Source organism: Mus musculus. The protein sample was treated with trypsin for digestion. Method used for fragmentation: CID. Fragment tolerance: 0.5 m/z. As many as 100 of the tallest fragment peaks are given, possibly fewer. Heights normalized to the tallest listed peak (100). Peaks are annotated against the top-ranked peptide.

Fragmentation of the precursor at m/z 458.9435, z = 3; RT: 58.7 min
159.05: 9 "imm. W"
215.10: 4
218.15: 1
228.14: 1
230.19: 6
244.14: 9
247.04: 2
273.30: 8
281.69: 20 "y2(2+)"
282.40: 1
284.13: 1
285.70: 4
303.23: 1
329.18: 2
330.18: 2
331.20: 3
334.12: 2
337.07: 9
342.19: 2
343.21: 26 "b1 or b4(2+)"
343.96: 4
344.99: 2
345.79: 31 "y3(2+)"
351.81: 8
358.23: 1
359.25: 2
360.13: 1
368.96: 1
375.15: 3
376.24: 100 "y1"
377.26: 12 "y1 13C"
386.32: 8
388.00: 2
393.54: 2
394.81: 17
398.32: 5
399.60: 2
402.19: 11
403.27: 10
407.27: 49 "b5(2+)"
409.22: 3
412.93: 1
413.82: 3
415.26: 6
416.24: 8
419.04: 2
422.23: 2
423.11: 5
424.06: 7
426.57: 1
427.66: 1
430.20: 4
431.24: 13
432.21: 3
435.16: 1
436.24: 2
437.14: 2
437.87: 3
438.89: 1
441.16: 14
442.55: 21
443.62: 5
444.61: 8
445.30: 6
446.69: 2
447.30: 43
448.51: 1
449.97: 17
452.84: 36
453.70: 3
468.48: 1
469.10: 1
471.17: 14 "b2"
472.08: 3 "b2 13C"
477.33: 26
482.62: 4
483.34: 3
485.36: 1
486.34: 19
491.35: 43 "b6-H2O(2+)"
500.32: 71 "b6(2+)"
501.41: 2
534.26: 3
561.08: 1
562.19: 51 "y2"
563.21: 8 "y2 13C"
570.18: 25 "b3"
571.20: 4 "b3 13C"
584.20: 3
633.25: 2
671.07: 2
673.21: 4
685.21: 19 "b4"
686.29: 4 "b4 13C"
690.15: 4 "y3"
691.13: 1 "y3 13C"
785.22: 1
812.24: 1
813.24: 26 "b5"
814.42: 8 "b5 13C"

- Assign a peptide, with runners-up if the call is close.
  [+229.1629]-LQVDQWK[+229.1629]
ID confidence: 98%

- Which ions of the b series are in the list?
  b2, b3, b4, b5 and b6.

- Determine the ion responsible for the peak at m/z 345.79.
  The ion y3(2+) accounts for m/z 345.79: the last 3 residues (QWK), charge 2+.

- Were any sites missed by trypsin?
  None present.

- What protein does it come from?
  Rho GTPase-activating protein 39 (Arhgap39, P59281), residues 969 to 975.